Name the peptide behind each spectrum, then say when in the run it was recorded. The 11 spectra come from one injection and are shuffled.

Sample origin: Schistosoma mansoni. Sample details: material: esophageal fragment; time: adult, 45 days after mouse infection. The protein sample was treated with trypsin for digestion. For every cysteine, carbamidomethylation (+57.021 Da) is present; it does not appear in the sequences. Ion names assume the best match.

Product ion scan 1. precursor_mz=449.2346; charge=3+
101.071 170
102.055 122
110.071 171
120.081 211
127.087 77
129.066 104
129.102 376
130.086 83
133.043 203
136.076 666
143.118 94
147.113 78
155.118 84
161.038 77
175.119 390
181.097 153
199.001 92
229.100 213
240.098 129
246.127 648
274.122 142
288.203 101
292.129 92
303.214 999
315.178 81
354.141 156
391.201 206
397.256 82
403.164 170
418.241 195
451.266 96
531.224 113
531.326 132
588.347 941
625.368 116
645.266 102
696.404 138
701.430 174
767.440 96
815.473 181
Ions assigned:
- 101.071: imm Q
- 102.055: imm E
- 133.043: a1
- 175.119: y1
- 246.127: a2
- 274.122: b2
- 303.214: y2
- 403.164: b3
- 418.241: y3
- 531.224: b4
- 531.326: y4
- 588.347: y5
- 645.266: b5
- 701.430: y6
- 815.473: y7
Candidate: CLEQNLGIDKR [0.99]
Retention time: 32.6 min

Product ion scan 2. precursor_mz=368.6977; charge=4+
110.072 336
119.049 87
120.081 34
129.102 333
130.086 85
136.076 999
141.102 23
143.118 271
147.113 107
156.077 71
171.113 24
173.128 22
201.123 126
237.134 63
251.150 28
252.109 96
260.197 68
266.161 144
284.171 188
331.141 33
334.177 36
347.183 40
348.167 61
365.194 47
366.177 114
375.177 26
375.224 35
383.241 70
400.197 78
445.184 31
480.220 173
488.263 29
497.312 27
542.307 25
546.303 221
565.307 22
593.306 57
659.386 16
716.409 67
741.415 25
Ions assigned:
- 110.072: imm H
- 129.102: y1-H2O
- 130.086: y1-NH3
- 136.076: imm Y
- 143.118: GL-CO internal
- 147.113: y1
- 171.113: GL internal
- 201.123: a2
- 237.134: VH internal
- 251.150: IH internal
- 252.109: HN internal
- 266.161: y2-H2O
- 284.171: y2
- 334.177: LYG internal
- 348.167: b3-H2O
- 365.194: IHN internal
- 366.177: b3
- 383.241: y3
- 400.197: YVH internal
- 480.220: b4
- 488.263: y8-NH3^2
- 546.303: y4
- 565.307: a5
- 593.306: b5
- 659.386: y5
- 716.409: y6
Candidate: DIHNLYGLYVHK [0.99]
Retention time: 45.6 min

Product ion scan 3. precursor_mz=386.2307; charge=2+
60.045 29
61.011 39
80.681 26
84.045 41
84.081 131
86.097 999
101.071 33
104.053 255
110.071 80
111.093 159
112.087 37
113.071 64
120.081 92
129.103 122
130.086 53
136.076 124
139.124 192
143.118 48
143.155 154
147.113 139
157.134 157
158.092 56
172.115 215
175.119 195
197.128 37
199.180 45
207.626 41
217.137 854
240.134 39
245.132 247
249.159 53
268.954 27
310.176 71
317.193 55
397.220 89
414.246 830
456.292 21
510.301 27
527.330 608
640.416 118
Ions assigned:
- 86.097: imm L/I
- 104.053: imm M
- 112.087: imm R-NH3
- 158.092: y1-NH3
- 175.119: y1
- 207.626: y4^2
- 217.137: a2
- 240.134: PAA internal
- 245.132: b2
- 317.193: y3
- 397.220: y4-NH3
- 414.246: y4
- 510.301: y5-NH3
- 527.330: y5
- 640.416: y6
Candidate: MILPAAR [0.99]
Retention time: 35.4 min

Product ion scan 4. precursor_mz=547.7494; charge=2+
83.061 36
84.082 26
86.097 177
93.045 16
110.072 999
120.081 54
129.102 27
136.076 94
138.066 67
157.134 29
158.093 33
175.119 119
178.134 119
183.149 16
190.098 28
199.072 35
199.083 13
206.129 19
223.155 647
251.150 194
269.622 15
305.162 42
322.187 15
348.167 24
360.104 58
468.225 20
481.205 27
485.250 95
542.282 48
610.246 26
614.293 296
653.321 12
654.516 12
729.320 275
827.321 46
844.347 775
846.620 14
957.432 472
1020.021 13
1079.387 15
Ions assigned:
- 86.097: imm L/I
- 110.072: imm H
- 120.081: imm F
- 136.076: imm Y
- 158.093: y1-NH3
- 175.119: y1
- 223.155: a2
- 251.150: b2
- 305.162: y2-NH3
- 322.187: y2
- 348.167: b3-H2O
- 360.104: DDE internal
- 468.225: y3-NH3
- 481.205: b4
- 485.250: y3
- 610.246: b5
- 614.293: y4
- 729.320: y5
- 827.321: y6-NH3
- 844.347: y6
- 957.432: y7
Candidate: HIDDEYFR [0.99]
Retention time: 34.0 min

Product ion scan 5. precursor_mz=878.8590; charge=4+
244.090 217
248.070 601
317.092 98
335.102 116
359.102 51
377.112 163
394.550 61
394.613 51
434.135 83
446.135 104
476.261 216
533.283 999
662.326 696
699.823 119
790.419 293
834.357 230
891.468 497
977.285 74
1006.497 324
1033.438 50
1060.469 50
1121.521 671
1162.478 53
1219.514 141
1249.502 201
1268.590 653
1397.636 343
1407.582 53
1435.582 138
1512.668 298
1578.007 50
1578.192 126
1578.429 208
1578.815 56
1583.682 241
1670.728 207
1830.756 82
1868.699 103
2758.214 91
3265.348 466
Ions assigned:
- 248.070: b2
- 317.092: b3-H2O
- 335.102: b3
- 359.102: CSE-H2O internal
- 377.112: CSE internal
- 434.135: CSAD internal
- 446.135: b4-H2O
- 476.261: y4
- 533.283: y5
- 662.326: y6
- 790.419: y7
- 891.468: y8
- 1006.497: y9
- 1121.521: y10
- 1249.502: b11
- 1268.590: y11
- 1397.636: y12
- 1512.668: y13
- 1583.682: y14
- 1670.728: y15
- 1830.756: y16
- 2758.214: y24
- 3265.348: y28
Candidate: SCSECMGIRPACSWCSADEFDDTKEGPGFR [0.99]
Retention time: 50.9 min

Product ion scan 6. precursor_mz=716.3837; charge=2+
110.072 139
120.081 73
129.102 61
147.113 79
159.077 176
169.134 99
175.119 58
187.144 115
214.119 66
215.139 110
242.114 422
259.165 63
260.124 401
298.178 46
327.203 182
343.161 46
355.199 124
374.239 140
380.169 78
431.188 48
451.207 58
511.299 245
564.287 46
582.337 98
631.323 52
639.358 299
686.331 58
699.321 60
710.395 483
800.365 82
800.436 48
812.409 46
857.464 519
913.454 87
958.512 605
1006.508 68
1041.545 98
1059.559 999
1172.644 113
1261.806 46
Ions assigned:
- 110.072: imm H
- 120.081: imm F
- 129.102: y1-H2O
- 147.113: y1
- 159.077: b2
- 187.144: TI-CO internal
- 215.139: TI internal
- 242.114: b3-H2O
- 260.124: b3
- 355.199: b4-H2O
- 374.239: y3
- 380.169: GAHN internal
- 511.299: y4
- 582.337: y5
- 639.358: y6
- 710.395: y7
- 857.464: y8
- 958.512: y9
- 1041.545: y10-H2O
- 1059.559: y10
- 1172.644: y11
Candidate: TGTITTFAGAHNLK [0.99]
Retention time: 35.1 min

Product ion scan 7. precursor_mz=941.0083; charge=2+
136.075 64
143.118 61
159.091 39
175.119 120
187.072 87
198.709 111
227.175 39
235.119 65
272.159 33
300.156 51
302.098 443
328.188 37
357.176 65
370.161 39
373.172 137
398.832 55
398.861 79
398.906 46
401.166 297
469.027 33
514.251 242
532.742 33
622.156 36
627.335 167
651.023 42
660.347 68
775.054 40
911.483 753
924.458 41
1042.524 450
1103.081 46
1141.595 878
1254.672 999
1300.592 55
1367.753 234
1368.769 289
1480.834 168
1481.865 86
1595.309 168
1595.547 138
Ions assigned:
- 175.119: y1
- 187.072: b2
- 227.175: LI internal
- 235.119: PH internal
- 302.098: b3
- 328.188: DVL internal
- 373.172: a4
- 401.166: b4
- 514.251: b5
- 627.335: b6
- 660.347: y5-NH3
- 911.483: y7
- 1042.524: y8
- 1141.595: y9
- 1254.672: y10
- 1367.753: y11
- 1480.834: y12
Candidate: DADVLIIVMPHQFLNR [0.99]
Retention time: 71.1 min

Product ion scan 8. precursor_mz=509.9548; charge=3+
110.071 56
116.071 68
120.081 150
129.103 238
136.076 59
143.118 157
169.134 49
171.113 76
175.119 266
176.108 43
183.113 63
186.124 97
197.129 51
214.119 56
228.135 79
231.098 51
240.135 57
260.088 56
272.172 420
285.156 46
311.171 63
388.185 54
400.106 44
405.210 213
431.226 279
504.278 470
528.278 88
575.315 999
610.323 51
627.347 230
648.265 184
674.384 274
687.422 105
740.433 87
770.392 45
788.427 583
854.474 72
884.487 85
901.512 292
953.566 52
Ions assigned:
- 143.118: VA-CO internal
- 169.134: PV-CO internal
- 171.113: VA internal
- 175.119: y1
- 186.124: NV-CO internal
- 197.129: PV internal
- 214.119: NV internal
- 228.135: IN internal
- 231.098: TE internal
- 285.156: NVA internal
- 311.171: NPV internal
- 388.185: y3-NH3
- 405.210: y3
- 431.226: b4
- 504.278: y4
- 528.278: b5
- 575.315: y5
- 610.323: b6-NH3
- 627.347: b6
- 674.384: y6
- 740.433: b7
- 788.427: y7
- 854.474: b8
- 884.487: y8-NH3
- 901.512: y8
Candidate: STKNPVINVAVTER [0.99]
Retention time: 35.2 min

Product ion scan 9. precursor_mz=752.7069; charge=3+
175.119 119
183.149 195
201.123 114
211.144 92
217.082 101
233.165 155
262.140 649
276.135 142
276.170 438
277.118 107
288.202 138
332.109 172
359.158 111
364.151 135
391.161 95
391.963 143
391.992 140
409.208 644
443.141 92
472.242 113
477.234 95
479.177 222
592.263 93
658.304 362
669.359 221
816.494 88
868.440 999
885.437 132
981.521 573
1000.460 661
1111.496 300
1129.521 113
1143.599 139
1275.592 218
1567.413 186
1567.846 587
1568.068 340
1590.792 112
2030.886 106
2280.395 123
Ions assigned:
- 183.149: PL-CO internal
- 211.144: PL internal
- 217.082: SE internal
- 262.140: y2
- 276.135: FQ internal
- 276.170: FK internal
- 277.118: EF internal
- 332.109: DSE internal
- 359.158: b3
- 364.151: SEF internal
- 391.161: FQD internal
- 409.208: y3
- 472.242: b4
- 477.234: SEFI internal
- 479.177: DSEF internal
- 658.304: b6
- 669.359: y5
- 868.440: b8
- 885.437: y7
- 981.521: b9
- 1000.460: y8
- 1111.496: y9-NH3
- 1275.592: y10
Candidate: DKDLEGPLLFQDSEFIFKD [0.99]
Retention time: 75.2 min

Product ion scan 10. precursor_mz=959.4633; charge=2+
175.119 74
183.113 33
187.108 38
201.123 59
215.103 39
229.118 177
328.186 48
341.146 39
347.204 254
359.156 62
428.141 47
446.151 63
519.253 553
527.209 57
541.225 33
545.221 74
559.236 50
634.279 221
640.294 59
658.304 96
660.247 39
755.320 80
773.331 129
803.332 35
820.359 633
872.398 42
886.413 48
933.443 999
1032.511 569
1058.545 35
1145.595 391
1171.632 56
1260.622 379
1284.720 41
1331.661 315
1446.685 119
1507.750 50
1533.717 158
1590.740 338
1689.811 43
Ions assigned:
- 175.119: y1
- 187.108: DV-CO internal
- 201.123: a2
- 215.103: DV internal
- 229.118: b2
- 328.186: b3
- 347.204: y3
- 359.156: DVGS internal
- 519.253: y5
- 634.279: y6
- 640.294: b7-H2O
- 658.304: b7
- 755.320: b8-H2O
- 773.331: b8
- 803.332: y7-NH3
- 820.359: y7
- 886.413: b9
- 933.443: y8
- 1032.511: y9
- 1145.595: y10
- 1260.622: y11
- 1331.661: y12
- 1446.685: y13
- 1533.717: y14
- 1590.740: y15
- 1689.811: y16
Candidate: IDVGSDADLVIWDGDATR [0.99]
Retention time: 66.3 min

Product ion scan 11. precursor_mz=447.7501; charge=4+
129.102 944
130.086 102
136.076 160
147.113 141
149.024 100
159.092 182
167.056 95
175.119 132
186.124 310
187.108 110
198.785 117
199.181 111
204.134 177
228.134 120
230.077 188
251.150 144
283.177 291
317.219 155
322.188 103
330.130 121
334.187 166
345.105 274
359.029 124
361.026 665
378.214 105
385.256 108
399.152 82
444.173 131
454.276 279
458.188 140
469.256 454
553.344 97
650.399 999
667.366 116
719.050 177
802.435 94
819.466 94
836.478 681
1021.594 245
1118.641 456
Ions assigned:
- 129.102: y1-H2O
- 130.086: y1-NH3
- 147.113: y1
- 159.092: imm W
- 186.124: y2-H2O
- 187.108: y2-NH3
- 204.134: y2
- 228.134: b2
- 230.077: ND internal
- 251.150: HL internal
- 283.177: PGK internal
- 317.219: y3
- 330.130: DDV internal
- 334.187: PVH internal
- 345.105: NDD internal
- 444.173: NDDV internal
- 454.276: y4
- 458.188: b4
- 469.256: PGKW internal
- 553.344: y5
- 650.399: y6
- 836.478: y7
- 1021.594: y9
- 1118.641: y10
Candidate: INDDVIPGKWPVHLGK [0.99]
Retention time: 50.7 min